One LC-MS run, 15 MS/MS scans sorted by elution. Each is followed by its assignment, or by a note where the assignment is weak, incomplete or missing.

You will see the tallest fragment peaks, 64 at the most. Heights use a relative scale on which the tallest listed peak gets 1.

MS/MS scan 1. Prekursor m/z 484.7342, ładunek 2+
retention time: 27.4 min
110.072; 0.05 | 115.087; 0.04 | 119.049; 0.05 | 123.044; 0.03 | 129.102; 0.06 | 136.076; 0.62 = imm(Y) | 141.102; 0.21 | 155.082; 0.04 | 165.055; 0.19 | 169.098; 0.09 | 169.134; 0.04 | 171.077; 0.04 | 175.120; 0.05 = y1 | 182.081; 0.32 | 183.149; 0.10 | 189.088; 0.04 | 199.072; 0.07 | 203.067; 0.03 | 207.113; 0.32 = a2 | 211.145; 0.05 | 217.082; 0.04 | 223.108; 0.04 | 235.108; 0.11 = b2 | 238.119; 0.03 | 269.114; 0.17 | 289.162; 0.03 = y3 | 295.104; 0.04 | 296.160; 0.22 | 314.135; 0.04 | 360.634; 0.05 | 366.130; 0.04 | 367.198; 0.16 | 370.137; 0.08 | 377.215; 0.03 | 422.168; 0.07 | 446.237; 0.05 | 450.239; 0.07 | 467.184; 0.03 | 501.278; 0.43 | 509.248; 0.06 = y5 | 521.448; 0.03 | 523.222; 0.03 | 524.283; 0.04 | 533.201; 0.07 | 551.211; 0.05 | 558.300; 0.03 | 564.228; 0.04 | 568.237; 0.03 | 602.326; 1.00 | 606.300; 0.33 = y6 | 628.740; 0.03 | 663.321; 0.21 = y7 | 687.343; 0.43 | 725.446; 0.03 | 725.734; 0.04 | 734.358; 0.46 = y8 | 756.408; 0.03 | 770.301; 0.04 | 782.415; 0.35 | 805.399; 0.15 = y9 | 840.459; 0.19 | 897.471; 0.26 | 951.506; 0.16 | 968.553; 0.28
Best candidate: YAAGPGYGGR
ID confidence: 0.99
Could also be: none found
Mods: none
Chemical formula: C43H61N13O13
Intensity explained: 27%
Protein: Lipoma-preferred partner (LPP, Q93052)
Position in protein: 301-310
Species: Homo sapiens

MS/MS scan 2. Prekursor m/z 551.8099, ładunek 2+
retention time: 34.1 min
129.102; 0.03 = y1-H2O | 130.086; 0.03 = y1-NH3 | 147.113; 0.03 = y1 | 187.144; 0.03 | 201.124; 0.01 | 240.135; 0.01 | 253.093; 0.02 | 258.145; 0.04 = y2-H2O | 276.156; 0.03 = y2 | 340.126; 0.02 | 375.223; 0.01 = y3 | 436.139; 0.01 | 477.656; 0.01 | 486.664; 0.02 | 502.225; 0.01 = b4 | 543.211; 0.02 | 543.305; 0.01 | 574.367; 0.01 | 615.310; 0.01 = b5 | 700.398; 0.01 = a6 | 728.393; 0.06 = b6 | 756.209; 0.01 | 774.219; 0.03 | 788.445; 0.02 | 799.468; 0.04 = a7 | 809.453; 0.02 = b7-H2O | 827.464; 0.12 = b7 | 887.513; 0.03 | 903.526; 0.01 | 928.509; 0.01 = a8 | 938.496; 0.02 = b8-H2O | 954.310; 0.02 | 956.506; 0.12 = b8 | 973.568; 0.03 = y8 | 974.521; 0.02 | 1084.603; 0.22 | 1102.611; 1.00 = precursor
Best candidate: ETDRILVEK
ID confidence: 0.99
Could also be: none found
Mods: none
Chemical formula: C47H83N13O17
Intensity explained: 75%
Protein: ER membrane protein complex subunit 4 (EMC4, Q5J8M3)
Position in protein: 59-67
Species: Homo sapiens

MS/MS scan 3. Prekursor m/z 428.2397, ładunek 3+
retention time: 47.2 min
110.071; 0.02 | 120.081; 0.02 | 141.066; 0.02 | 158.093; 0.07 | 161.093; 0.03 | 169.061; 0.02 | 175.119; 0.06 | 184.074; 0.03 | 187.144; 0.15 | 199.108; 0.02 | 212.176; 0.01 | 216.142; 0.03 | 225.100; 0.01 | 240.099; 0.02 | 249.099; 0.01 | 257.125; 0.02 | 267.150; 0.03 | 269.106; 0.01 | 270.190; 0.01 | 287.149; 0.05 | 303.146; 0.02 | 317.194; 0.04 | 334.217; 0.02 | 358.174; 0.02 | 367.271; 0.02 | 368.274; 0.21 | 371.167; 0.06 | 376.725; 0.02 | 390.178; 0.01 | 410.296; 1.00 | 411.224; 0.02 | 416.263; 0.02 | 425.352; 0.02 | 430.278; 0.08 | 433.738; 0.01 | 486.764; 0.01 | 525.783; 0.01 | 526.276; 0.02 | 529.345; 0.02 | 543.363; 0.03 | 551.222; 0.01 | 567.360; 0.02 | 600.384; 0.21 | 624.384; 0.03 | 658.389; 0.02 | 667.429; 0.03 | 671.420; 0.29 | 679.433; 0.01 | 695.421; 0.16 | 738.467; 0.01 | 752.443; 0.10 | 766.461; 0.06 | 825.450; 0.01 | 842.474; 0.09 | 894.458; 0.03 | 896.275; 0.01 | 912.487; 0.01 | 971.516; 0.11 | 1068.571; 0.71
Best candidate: unknown
A peptide near this m/z would explain some peaks: NAAGLLAAR/2 at m/z 428.75, with 175.12 -> y1, 257.13 -> b3, 317.19 -> y3, 430.28 -> y4, 543.36 -> y5, 600.38 -> y6, 671.42 -> y7

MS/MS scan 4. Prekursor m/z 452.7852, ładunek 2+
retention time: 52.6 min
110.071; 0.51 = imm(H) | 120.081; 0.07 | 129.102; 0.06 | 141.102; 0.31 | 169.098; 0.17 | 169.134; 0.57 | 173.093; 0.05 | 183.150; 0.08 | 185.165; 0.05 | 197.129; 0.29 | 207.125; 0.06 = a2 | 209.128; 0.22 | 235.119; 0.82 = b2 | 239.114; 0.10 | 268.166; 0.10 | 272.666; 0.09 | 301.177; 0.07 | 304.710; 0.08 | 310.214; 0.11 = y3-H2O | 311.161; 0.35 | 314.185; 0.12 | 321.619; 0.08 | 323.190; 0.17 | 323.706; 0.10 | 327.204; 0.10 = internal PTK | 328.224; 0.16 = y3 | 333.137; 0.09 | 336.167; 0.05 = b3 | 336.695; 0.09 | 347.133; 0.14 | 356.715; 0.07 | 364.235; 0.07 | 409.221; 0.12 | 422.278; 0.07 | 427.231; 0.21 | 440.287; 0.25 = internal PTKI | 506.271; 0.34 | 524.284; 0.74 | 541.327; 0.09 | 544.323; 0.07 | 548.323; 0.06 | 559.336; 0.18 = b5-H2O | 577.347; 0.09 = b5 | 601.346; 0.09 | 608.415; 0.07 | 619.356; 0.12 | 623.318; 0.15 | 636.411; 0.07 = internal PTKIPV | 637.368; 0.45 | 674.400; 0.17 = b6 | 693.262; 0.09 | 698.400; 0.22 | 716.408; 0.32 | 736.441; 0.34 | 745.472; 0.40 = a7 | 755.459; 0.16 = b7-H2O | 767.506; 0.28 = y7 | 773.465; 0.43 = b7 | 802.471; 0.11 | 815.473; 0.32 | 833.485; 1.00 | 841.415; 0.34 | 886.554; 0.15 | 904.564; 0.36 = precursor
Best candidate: HPTKIPVI
ID confidence: 0.90
Could also be: none found
Mods: none
Chemical formula: C43H73N11O10
Intensity explained: 32%
Likely co-fragmented peptide: APVLPHTAV/2 at m/z 452.77, with 169.10 -> b2, 268.17 -> b3, 427.23 -> y4, 524.28 -> y5, 637.37 -> y6, 716.41 -> b7, 736.44 -> y7, 833.49 -> y8

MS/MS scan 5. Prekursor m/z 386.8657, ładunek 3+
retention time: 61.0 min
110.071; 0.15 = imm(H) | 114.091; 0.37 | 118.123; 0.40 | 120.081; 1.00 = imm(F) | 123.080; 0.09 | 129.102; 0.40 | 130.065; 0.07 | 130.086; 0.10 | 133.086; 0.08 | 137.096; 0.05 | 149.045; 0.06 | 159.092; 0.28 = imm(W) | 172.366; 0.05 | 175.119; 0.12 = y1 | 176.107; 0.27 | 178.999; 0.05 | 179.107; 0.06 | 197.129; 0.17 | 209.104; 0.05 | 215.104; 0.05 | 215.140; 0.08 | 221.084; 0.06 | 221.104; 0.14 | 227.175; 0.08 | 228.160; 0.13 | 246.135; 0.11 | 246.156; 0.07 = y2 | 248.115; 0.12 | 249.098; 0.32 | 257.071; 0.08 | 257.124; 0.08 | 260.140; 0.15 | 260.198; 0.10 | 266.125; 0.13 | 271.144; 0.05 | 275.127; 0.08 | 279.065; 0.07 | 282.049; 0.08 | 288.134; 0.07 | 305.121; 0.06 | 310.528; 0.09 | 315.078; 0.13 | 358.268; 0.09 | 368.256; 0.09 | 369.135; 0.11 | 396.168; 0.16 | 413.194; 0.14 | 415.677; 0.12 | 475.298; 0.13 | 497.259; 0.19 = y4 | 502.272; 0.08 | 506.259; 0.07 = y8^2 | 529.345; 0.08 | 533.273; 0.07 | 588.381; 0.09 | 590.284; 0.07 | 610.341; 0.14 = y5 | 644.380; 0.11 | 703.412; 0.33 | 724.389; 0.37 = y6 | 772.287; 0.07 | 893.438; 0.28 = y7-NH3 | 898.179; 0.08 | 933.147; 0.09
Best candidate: FTWNINHAR
ID confidence: 0.98
Could also be: none found
Mods: none
Chemical formula: C53H75N17O13
Intensity explained: 29%
Protein: PRELI domain-containing protein 1, mitochondrial (PRELID1, Q9Y255)
Position in protein: 96-104
Species: Homo sapiens

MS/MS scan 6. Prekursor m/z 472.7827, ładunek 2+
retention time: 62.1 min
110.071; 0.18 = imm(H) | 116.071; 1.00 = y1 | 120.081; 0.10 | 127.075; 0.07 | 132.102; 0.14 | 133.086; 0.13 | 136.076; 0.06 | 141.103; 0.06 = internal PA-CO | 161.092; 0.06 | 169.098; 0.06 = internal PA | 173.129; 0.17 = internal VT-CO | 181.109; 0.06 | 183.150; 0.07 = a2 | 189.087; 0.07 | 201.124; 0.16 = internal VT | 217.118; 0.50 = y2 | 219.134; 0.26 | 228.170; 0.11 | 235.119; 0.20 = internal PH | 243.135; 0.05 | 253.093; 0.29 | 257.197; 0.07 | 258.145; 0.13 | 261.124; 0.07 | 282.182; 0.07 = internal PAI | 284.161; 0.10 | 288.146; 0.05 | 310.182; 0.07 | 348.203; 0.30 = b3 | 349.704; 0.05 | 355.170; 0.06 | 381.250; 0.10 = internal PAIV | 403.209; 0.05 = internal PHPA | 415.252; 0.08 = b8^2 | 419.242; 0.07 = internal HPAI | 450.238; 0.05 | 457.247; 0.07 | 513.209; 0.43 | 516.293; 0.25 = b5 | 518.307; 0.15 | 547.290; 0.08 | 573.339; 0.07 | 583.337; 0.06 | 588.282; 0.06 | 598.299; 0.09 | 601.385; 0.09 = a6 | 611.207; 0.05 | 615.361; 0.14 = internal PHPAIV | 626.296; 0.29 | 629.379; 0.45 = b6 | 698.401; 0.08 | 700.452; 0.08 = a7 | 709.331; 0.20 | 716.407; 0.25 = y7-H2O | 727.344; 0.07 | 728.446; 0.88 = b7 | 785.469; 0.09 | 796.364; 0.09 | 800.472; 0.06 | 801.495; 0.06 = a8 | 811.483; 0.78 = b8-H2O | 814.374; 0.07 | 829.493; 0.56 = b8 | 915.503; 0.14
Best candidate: IPHPAIVTP
ID confidence: 0.85
Could also be: none found
Mods: none
Chemical formula: C45H73N11O11
Intensity explained: 61%

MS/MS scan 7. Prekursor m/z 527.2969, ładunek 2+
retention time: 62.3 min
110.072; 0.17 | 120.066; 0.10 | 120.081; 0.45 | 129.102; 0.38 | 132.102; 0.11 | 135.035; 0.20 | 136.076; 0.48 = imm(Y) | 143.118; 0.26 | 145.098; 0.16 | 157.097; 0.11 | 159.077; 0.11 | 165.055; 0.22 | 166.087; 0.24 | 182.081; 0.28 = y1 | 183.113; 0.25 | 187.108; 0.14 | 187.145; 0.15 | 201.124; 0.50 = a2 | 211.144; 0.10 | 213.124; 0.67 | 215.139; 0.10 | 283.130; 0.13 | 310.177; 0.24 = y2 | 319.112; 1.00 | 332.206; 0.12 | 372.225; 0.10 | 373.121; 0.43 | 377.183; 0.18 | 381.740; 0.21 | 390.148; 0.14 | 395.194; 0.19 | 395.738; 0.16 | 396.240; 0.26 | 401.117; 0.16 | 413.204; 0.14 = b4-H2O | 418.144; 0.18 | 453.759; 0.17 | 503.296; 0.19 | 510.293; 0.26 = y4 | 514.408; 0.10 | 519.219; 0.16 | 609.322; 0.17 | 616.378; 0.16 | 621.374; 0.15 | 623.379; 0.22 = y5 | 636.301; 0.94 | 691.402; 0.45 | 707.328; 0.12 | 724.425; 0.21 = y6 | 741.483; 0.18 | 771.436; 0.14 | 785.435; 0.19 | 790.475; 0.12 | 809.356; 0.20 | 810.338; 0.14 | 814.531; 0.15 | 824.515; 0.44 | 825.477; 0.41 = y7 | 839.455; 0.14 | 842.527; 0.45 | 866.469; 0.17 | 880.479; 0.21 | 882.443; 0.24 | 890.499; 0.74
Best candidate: EVTTLTVKY
ID confidence: 0.99
Could also be: none found
Mods: none
Chemical formula: C48H80N10O16
Intensity explained: 17%
Protein: Protocadherin-12 (PCDH12, Q9NPG4)
Position in protein: 26-34
Species: Homo sapiens

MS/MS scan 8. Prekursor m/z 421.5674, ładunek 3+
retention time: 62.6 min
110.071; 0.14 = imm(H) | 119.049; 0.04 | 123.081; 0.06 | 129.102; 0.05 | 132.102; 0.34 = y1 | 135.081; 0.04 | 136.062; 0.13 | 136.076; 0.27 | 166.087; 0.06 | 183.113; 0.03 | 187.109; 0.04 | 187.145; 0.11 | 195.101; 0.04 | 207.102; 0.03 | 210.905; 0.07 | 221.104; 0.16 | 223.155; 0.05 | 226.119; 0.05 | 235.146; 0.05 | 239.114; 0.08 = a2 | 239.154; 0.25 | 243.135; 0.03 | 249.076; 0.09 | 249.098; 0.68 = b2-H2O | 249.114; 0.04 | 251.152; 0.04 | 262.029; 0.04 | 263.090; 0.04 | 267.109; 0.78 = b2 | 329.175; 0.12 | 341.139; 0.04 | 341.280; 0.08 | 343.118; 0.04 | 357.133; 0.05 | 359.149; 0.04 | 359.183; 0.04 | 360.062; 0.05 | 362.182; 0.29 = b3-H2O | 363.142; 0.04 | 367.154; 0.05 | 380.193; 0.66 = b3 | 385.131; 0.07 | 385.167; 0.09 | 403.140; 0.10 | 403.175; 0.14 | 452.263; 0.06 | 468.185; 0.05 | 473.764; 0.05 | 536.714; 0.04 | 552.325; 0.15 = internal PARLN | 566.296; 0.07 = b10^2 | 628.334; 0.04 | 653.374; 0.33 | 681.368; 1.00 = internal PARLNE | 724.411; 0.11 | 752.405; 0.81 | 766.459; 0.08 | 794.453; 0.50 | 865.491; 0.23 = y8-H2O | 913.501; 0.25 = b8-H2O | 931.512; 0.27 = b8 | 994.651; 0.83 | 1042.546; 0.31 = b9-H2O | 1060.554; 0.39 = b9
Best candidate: EHLPARLNEAL
ID confidence: 0.95
Could also be: none found
Mods: none
Chemical formula: C55H91N17O17
Intensity explained: 50%
Protein: Patatin-like phospholipase domain-containing protein 2 (PNPLA2, Q96AD5)
Position in protein: 298-308
Species: Homo sapiens

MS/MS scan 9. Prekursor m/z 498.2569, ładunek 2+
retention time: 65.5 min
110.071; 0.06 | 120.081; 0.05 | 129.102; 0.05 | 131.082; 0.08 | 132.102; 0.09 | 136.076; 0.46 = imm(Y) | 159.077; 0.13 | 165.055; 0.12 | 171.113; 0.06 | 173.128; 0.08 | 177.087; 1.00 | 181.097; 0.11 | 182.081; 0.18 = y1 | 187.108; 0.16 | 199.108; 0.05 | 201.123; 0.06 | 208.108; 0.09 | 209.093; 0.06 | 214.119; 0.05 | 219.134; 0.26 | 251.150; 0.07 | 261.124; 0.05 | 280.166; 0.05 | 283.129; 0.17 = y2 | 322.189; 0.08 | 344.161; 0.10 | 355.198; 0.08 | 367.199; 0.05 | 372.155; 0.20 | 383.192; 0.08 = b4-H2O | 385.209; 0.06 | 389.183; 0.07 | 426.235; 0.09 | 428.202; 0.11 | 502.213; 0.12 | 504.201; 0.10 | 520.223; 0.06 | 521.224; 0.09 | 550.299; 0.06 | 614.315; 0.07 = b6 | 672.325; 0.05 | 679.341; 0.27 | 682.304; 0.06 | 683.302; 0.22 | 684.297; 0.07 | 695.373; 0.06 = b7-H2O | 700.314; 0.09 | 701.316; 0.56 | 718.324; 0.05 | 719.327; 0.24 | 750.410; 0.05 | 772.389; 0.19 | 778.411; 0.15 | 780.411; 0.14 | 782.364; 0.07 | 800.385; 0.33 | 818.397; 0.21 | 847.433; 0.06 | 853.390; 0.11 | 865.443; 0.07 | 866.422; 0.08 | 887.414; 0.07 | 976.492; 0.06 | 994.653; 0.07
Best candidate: ETAVVNVTY
ID confidence: 0.75
Could also be: none found
Likely co-fragmented peptide: IHAVEEVSL/2 at m/z 498.77, with 132.10 -> y1, 219.13 -> y2, 251.15 -> b2, 322.19 -> b3, 550.30 -> b5, 679.34 -> b6, 778.41 -> b7, 865.44 -> b8

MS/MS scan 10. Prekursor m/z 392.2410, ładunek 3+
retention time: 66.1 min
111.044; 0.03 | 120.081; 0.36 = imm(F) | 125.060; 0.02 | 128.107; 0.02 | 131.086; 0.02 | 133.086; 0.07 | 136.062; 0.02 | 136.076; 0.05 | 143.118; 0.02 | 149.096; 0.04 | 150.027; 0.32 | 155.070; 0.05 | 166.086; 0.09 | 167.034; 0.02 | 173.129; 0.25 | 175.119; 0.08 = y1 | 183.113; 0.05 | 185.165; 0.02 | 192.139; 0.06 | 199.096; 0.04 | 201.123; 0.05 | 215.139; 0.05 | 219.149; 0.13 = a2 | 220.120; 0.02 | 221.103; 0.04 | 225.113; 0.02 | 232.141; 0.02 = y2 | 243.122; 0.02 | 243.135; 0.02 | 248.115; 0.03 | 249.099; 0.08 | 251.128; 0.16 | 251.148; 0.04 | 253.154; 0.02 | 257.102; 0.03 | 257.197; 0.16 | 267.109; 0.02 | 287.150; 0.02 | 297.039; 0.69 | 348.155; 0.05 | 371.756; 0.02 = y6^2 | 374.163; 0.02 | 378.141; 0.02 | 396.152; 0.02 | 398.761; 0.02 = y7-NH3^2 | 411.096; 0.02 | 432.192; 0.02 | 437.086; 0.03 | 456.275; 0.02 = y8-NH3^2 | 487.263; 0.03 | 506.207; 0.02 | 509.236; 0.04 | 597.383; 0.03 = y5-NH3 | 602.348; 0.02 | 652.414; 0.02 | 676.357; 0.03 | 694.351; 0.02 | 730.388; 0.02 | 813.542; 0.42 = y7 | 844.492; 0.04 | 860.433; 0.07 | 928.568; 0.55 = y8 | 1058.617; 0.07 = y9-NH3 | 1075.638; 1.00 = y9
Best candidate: VFDAKRLIGR
ID confidence: 0.95
Could also be: none found
Mods: none
Chemical formula: C53H91N17O13
Intensity explained: 46%

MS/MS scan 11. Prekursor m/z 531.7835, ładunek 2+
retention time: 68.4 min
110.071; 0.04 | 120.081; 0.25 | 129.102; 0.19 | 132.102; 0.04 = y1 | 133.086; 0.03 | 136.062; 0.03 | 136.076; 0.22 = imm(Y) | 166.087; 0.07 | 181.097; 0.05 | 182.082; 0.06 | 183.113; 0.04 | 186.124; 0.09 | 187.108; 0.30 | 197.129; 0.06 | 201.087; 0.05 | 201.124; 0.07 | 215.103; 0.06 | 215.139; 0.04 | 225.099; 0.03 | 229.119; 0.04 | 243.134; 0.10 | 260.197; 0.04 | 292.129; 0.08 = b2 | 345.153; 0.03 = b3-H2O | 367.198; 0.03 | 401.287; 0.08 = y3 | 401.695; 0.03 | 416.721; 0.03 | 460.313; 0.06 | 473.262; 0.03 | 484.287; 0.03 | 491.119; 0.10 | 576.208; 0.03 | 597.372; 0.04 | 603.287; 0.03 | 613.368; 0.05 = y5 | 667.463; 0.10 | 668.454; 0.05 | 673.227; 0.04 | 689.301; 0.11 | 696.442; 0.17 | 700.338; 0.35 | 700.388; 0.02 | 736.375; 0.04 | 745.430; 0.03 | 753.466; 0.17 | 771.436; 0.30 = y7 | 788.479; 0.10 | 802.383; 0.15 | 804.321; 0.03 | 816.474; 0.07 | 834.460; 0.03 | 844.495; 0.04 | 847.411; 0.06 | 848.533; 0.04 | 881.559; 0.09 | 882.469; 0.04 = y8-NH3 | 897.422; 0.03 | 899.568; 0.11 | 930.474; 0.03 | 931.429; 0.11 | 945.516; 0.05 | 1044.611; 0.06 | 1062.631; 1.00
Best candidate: YQASPDLRL
ID confidence: 0.70
Could also be: none found

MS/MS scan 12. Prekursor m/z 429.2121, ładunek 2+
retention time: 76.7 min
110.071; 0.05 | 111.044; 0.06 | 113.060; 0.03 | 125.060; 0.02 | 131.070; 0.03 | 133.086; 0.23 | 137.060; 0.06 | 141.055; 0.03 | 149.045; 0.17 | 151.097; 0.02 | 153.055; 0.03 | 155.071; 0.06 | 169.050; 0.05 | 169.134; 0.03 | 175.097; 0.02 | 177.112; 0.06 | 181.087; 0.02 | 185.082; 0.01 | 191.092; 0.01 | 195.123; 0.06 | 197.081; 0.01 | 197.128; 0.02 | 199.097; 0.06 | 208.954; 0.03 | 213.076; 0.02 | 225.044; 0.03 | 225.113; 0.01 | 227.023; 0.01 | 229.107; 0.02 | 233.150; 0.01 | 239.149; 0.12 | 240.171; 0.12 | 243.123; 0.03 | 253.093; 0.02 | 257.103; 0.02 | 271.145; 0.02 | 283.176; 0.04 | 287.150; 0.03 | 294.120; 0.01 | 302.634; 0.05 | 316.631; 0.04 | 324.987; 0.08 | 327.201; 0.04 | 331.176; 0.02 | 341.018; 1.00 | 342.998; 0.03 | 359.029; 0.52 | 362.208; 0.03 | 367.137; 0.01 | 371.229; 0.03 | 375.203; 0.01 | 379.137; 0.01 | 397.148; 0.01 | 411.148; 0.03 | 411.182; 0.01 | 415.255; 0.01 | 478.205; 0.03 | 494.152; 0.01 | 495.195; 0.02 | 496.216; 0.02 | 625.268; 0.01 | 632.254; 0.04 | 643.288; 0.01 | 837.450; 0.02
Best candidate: no reliable match

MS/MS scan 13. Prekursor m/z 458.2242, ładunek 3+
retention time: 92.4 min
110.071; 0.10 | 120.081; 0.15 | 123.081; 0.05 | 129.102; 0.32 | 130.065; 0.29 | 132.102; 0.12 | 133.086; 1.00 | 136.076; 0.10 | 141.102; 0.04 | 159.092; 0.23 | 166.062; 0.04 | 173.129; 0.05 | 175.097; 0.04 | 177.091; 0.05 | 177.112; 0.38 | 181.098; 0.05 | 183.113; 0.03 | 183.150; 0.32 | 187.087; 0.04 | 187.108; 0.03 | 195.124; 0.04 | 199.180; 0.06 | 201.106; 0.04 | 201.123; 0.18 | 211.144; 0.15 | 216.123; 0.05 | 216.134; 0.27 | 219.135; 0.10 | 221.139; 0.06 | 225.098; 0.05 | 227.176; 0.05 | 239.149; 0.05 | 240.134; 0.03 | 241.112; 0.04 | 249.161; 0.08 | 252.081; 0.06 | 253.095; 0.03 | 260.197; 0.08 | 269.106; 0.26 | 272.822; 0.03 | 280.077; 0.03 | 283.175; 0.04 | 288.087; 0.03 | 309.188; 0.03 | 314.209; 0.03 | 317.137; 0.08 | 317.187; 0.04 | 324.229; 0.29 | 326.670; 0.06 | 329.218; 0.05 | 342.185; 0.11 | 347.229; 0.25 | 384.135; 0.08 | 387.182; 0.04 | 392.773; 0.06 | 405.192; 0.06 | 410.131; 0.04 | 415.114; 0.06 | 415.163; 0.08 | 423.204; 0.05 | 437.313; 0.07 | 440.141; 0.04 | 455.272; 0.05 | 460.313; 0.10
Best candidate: unidentified

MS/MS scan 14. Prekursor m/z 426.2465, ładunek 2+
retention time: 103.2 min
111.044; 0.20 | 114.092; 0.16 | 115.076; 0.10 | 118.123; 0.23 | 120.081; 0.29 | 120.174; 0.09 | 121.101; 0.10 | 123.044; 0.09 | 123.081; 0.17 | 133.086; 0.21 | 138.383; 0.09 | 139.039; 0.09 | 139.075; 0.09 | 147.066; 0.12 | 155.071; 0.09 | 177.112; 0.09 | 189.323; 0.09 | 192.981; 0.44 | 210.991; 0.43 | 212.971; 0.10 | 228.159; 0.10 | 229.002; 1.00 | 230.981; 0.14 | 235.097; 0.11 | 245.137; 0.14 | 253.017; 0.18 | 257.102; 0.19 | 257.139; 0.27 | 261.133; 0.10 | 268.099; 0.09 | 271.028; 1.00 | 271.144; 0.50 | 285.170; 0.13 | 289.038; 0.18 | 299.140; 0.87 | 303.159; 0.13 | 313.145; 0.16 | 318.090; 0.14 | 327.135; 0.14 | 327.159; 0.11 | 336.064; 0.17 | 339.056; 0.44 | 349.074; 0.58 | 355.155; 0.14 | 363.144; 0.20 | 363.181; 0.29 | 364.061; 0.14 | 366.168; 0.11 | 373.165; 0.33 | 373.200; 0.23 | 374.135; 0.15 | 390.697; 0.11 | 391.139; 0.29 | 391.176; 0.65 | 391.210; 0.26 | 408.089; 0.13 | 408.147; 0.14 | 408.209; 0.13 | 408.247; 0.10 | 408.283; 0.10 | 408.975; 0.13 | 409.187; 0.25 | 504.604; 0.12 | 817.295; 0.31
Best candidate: unassigned

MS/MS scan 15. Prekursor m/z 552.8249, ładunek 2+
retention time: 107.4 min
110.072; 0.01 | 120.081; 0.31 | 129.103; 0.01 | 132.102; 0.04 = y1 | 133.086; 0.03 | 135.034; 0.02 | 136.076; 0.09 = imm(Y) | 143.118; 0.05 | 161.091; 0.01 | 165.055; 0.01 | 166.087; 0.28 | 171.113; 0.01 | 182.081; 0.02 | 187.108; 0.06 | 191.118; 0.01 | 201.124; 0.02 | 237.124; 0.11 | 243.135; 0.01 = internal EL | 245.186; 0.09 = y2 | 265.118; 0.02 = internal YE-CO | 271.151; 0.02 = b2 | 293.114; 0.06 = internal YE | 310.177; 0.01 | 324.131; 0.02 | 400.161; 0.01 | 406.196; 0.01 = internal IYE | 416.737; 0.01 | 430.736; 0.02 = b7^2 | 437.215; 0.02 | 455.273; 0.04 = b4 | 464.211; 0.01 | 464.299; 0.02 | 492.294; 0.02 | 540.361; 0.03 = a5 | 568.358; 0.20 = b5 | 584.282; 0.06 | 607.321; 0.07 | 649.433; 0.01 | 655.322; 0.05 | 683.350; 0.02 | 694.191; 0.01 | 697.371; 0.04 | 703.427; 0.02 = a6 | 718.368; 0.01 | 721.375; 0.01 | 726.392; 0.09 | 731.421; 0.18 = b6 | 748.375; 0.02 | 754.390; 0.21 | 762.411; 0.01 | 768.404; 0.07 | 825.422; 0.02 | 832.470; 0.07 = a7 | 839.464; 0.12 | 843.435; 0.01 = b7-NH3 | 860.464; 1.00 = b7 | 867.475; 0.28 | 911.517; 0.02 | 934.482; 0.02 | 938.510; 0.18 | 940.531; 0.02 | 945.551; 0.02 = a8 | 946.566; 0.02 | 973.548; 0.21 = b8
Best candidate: NRIAIYELL
ID confidence: 0.95
Could also be: none found
Mods: none
Chemical formula: C51H85N13O14
Intensity explained: 46%
Protein: Small ribosomal subunit protein eS10 (RPS10, P46783)
Position in protein: 7-15
Species: Homo sapiens

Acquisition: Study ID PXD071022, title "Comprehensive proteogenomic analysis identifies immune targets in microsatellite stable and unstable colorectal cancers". Source organism: Homo sapiens. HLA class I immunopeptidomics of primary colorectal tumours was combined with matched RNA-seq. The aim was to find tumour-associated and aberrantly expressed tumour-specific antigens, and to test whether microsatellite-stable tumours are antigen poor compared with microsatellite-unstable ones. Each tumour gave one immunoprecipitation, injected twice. Recorded for this sample: material: primary tumor tissue (colon); clinical group: colorectal adenocarcinoma; extract: HLA class I peptides (W6/32 immunoprecipitation). Protease treatment was omitted before the peptides were measured. The instrument used was Orbitrap Ascend.